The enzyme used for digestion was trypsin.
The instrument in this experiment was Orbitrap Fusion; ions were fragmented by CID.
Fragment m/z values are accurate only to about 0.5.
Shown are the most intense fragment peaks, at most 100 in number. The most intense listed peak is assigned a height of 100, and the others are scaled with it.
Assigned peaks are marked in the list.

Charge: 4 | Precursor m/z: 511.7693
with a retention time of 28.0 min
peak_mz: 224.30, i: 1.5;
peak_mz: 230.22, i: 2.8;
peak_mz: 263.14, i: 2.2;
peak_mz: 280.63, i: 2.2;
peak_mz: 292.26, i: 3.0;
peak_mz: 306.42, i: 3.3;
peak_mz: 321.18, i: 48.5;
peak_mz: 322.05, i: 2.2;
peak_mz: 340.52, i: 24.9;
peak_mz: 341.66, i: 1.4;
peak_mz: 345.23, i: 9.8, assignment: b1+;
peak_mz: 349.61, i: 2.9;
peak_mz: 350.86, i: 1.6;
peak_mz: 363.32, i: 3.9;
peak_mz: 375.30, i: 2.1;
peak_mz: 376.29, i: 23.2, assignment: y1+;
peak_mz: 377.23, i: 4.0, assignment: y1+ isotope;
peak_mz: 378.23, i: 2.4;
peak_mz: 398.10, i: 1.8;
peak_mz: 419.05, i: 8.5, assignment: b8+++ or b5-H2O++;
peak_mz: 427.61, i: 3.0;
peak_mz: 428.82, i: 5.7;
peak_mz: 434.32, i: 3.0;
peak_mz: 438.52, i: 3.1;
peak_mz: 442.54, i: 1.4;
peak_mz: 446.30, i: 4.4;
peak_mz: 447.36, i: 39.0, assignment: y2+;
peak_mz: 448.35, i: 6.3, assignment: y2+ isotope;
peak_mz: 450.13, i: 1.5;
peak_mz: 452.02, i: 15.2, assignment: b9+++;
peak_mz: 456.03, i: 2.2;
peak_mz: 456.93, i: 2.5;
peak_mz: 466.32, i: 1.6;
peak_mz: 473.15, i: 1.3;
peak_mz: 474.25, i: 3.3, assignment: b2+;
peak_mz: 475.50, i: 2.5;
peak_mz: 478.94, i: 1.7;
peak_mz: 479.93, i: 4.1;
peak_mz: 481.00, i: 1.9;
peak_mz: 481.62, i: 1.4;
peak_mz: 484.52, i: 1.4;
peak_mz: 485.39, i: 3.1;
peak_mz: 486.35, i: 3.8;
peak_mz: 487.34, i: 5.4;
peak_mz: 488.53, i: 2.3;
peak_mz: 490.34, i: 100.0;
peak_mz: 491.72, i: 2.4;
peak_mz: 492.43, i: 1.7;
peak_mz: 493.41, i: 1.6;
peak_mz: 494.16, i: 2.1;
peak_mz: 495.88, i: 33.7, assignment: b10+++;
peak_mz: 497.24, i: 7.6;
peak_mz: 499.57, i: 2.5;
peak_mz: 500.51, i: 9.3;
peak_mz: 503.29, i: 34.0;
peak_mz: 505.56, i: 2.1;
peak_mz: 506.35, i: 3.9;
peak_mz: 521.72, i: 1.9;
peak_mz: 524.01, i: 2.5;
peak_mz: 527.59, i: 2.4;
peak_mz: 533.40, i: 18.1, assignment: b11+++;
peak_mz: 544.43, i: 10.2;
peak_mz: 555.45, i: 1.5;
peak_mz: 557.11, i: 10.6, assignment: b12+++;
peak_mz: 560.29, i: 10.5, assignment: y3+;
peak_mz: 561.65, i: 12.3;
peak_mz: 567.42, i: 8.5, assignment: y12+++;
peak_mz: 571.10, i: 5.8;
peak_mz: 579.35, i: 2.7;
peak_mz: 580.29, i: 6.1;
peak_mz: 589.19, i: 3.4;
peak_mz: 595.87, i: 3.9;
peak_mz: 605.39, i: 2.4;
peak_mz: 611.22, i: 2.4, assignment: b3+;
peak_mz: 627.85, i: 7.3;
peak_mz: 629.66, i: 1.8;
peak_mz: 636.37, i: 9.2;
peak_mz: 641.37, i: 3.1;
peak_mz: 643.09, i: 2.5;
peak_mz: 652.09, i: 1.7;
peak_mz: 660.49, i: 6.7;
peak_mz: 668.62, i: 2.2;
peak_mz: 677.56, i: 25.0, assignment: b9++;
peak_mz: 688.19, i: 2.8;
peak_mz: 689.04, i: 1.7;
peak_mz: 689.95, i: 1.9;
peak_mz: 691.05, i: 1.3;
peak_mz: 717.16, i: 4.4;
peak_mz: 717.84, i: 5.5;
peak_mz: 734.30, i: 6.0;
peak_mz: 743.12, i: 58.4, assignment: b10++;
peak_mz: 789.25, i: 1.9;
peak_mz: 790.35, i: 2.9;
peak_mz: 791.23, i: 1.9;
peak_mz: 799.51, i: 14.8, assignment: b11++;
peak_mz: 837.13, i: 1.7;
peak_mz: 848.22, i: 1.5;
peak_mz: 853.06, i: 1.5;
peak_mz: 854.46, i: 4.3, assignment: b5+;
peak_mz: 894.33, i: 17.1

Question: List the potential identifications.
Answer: (tmt)-DEHNEERDVMLAK(tmt)
Conf.: 0.99

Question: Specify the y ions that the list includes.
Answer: y1, y2, y3 and y12.

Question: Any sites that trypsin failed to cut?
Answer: Uncut after R7; total 1.

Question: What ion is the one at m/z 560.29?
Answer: Peak m/z 560.29 -> y3+: the last 3 residues (LAK), charge 1+.